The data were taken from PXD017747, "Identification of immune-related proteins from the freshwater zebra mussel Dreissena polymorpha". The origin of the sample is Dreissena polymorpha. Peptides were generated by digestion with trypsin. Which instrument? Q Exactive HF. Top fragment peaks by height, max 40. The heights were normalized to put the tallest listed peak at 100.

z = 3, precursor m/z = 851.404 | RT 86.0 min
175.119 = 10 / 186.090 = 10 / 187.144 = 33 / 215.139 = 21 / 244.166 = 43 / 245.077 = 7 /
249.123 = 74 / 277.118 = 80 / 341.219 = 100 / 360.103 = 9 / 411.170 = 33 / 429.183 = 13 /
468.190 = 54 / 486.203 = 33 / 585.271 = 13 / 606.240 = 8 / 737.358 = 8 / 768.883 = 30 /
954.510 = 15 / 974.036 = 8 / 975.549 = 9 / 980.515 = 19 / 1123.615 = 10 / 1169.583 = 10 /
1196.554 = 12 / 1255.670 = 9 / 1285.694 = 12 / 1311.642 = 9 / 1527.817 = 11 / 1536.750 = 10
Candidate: C[+39.9949]LATGVWSGTPPVC[+57.0215]EPISC[+57.0215]GVPPK
Posterior probability: 35%
Competing matches: none of these, probability 65%
Neutral mass: 2551.190 Da
Annotated peaks: 244.17 [y2]; 341.22 [y3]; 954.51 [y9]; 1536.75 [y14]; 768.88 [y14(2+)]; 429.18 [b4]; 486.20 [b5]; 585.27 [b6]; 411.17 [b4-H2O]; 468.19 [b5-H2O]